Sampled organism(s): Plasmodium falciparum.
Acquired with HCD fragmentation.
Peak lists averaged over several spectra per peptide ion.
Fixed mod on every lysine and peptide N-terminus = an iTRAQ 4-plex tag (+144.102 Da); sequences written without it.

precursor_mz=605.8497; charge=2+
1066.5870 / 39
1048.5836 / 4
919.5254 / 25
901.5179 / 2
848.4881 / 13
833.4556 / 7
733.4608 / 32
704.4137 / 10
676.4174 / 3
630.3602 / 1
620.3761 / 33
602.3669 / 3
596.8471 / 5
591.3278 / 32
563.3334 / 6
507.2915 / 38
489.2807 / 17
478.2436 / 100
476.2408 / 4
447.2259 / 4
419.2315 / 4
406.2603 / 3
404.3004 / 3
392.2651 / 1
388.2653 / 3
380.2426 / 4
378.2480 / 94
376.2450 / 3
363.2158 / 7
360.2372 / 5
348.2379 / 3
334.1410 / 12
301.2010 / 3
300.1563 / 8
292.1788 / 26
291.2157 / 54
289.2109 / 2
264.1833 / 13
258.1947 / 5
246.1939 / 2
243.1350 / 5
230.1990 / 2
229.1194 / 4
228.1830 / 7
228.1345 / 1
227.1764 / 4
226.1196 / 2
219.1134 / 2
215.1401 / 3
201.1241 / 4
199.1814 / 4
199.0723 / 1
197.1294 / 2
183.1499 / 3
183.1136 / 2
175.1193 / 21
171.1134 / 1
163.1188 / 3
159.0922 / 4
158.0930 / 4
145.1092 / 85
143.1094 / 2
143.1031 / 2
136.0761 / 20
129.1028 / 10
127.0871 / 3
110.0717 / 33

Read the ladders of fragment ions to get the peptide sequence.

The precursor appears at m/z 605.8497 with charge 2+; its neutral mass is 1209.685 Da.

y ions read from the C-terminal end; the starting point is water plus a proton (19.018):
y1 291.2157: +272.1979 = K(+144.10)
y2 378.2480: +87.0323 = S
y3 507.2915: +129.0435 = E
y4 620.3761: +113.0846 = L/I
y5 733.4608: +113.0847 = L/I
y6 848.4881: +115.0273 = D
y7 919.5254: +71.0373 = A
Difference between MH+ and the last y ion: 291.17 = F with the terminal +144.10

Take a proton (1.007) as the start and read the b series from the N-terminus:
b1 292.1788: +291.1715 = F with the terminal +144.10
b2 363.2158: +71.0370 = A
b3 478.2436: +115.0278 = D
b4 591.3278: +113.0842 = L/I
b5 704.4137: +113.0859 = L/I
b6 833.4556: +129.0419 = E
(MH+ - H2O) less the final b ion: 359.23 = tentatively K(+144.10) + S, order unknown

With a calculated mass of 1209.685 Da, FADLLESK is the matched peptide. Telling L from I takes more than these masses.

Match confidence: secure, 99%
Fragment annotation: 145.1092 is whole tag, 199.1814 is internal LL-CO, 201.1241 is internal DL-CO, 215.1401 is internal LE-CO, 227.1764 is internal LL, 229.1194 is internal DL, 243.1350 is internal LE, 264.1833 is a1, 291.2157 is y1, 292.1788 is b1, 300.1563 is internal ADL, 360.2372 is y2-H2O, 363.2158 is b2, 378.2480 is y2, 478.2436 is b3, 489.2807 is y3-H2O, 507.2915 is y3, 563.3334 is a4, 591.3278 is b4, 596.8471 is p-H2O++, 602.3669 is y4-H2O, 620.3761 is y4, 676.4174 is a5, 704.4137 is b5, 733.4608 is y5, 833.4556 is b6, 848.4881 is y6, 901.5179 is y7-H2O, 919.5254 is y7